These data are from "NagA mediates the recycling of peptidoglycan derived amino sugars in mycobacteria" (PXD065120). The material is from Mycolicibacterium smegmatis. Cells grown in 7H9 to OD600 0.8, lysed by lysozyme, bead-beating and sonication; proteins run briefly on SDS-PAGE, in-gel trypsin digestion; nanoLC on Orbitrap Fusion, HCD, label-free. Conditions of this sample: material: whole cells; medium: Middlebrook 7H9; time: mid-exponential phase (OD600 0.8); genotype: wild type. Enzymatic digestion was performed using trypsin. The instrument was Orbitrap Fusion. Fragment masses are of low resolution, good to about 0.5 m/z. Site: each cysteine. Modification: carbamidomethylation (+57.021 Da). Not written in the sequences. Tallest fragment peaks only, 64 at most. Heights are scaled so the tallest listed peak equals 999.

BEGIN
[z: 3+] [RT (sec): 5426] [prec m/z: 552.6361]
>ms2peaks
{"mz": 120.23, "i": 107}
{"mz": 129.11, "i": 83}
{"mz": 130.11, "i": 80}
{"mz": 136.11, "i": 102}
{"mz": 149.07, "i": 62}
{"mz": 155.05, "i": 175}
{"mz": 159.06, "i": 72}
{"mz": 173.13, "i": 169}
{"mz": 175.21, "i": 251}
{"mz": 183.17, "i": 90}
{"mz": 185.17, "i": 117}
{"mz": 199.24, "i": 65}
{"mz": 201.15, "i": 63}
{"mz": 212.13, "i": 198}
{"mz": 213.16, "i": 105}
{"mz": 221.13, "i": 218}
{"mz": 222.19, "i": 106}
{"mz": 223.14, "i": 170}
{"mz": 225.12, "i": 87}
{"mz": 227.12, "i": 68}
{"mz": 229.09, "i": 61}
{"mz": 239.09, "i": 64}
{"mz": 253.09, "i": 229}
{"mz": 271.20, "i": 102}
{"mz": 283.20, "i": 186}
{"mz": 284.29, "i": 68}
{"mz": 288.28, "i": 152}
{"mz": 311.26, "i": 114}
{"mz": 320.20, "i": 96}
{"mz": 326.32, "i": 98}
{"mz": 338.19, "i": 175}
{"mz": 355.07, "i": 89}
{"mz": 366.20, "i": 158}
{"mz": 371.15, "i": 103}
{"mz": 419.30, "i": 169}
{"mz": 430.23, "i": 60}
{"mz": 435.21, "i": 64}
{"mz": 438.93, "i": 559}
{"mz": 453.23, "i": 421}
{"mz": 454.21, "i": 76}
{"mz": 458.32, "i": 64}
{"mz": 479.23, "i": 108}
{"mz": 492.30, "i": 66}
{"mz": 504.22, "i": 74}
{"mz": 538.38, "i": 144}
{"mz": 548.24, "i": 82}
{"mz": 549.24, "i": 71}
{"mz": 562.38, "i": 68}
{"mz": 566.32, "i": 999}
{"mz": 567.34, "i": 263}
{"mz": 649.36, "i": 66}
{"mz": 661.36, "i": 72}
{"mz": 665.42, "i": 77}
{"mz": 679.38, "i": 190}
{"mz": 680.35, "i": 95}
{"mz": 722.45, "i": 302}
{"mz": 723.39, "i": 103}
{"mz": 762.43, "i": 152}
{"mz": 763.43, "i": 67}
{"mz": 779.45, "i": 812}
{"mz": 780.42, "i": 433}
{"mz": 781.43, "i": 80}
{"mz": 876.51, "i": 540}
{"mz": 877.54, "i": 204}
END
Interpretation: SIHDLLTPGGVFMIR - 99%
Chemical formula: C75H122N20O20S
Calculated monoisotopic mass: 1654.8865 Da
Cleavages seen: 11 of 14
Neutral mass: 1654.886 Da
Order taken from the database: S1-I2, V11-F12
Fragment assignments: 120.23 -> imm(F); 173.13 -> a2; 175.21 -> y1; 183.17 -> b2-H2O; 201.15 -> b2; 227.12 -> b4(2+); 271.20 -> y2-NH3; 288.28 -> y2; 320.20 -> b3-H2O; 338.19 -> b3; 419.30 -> y3; 435.21 -> b4-H2O; 438.93 -> y8(2+); 453.23 -> b4; 454.21 -> b4 M+1; 548.24 -> b5-H2O or y4-H2O; 566.32 -> y4 or b5; 661.36 -> b6-H2O; 665.42 -> y5; 679.38 -> b6; 680.35 -> b6 M+1; 722.45 -> y6; 723.39 -> y6 M+1; 762.43 -> b7-H2O or y7-NH3; 779.45 -> y7; 876.51 -> y8